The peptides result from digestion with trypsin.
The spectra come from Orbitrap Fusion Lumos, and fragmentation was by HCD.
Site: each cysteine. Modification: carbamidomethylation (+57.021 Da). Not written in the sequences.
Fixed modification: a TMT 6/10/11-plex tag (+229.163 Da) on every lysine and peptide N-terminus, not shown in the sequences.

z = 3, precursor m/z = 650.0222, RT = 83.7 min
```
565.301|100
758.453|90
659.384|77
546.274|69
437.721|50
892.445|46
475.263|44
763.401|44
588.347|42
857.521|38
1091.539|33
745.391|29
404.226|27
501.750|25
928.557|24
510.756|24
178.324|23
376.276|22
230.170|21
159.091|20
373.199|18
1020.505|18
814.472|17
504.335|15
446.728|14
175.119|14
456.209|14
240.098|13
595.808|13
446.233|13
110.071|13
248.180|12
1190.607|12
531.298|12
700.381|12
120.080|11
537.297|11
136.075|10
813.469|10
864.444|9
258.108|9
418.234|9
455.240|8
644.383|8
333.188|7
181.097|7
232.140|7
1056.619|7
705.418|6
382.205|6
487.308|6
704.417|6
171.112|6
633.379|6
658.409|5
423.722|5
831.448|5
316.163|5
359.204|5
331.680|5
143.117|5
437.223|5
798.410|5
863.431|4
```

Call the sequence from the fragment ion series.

A precursor at m/z 650.0222 with charge 3+ means a neutral mass of 1947.045 Da.

Starting from water plus a proton (19.018), the y series reads from the C-terminus:
y1 175.119: +156.101 = R
y2 232.140: +57.021 = G
y3 333.188: +101.048 = T
y4 404.226: +71.038 = A
y5 475.263: +71.037 = A
y6 588.347: +113.084 = L/I
y7 659.384: +71.037 = A
y8 758.453: +99.069 = V
y9 857.521: +99.068 = V
y10 928.557: +71.036 = A
y11 1056.619: +128.062 = Q
Last y -> MH+ (whole peptide): 891.43 = a gap that this step does not resolve

b ions: N-terminus first, starting mass one proton (1.007):
b2 418.234: +417.227 = possibly G + M, or S + T, after taking off the terminal +229.16 (order not shown)
b3 565.301: +147.067 = F
b5 763.401: +198.100 = possibly P + T (order not shown)
b6 892.445: +129.044 = E
b7 1020.505: +128.060 = Q
b8 1091.539: +71.034 = A
b9 1190.607: +99.068 = V

That gives (417.227 Da)F(198.100 Da)EQAVVALAATGR; these steps do not settle the rest. L = Leu or Ile.

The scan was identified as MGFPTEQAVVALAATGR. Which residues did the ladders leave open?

(tmt)-MG weighs 417.225, for the gap of 417.227.
PT weighs 198.100, for the gap of 198.100.
The peptide's calculated mass is 1947.045 Da.

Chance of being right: 99%
Ions assigned:
m/z 120.080: imm(F)
m/z 143.117: AV-CO internal
m/z 171.112: AV internal
m/z 175.119: y1
m/z 230.170: tag ion
m/z 232.140: y2
m/z 240.098: EQ-H2O internal
m/z 258.108: EQ internal
m/z 316.163: y3-NH3
m/z 333.188: y3
m/z 404.226: y4
m/z 418.234: b2
m/z 456.209: PTEQ internal
m/z 475.263: y5
m/z 565.301: b3
m/z 588.347: y6
m/z 659.384: y7
m/z 745.391: b5-H2O
m/z 758.453: y8
m/z 763.401: b5
m/z 857.521: y9
m/z 864.444: a6
m/z 892.445: b6
m/z 928.557: y10
m/z 1020.505: b7
m/z 1056.619: y11
m/z 1091.539: b8
m/z 1190.607: b9